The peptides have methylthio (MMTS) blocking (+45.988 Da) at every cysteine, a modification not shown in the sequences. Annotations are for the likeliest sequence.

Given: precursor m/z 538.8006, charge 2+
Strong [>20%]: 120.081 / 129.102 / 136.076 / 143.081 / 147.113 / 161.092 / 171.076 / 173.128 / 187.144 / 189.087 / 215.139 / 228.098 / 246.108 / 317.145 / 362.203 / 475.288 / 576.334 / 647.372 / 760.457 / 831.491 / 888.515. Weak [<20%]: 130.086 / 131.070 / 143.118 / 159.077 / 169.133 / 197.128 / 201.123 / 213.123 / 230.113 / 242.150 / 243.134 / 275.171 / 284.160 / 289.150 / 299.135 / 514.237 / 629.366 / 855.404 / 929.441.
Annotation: {"147.113": "y1 +K", "275.171": "y3 +GA", "362.203": "y4 +S", "475.288": "y5 +L", "576.334": "y6 +T", "647.372": "y7 +A", "760.457": "y8 +L", "831.491": "y9 +A", "888.515": "y10 +G", "189.087": "b2 +ST", "246.108": "b3 +G", "317.145": "b4 +A", "129.102": "y1-H2O", "130.086": "y1-NH3", "201.123": "y2-NH3", "629.366": "y7-H2O", "171.076": "b2-H2O", "228.098": "b3-H2O", "299.135": "b4-H2O", "161.092": "a2", "289.150": "a4", "159.077": "int(TG)", "187.144": "int(TL-CO)", "197.128": "int(TL-H2O)", "215.139": "int(TL)", "230.113": "int(TGA)", "242.150": "int(GAL)"}
Peptide: STGALATLSGAK
Probability: 99%
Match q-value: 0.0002
Measured neutral mass: 1075.587 Da
Order taken from the database: S1-T2, G10-A11

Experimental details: The sample was taken from Marchantia polymorpha. For digestion, trypsin was used. Note that the data were acquired on Orbitrap Exploris 480 with HCD fragmentation.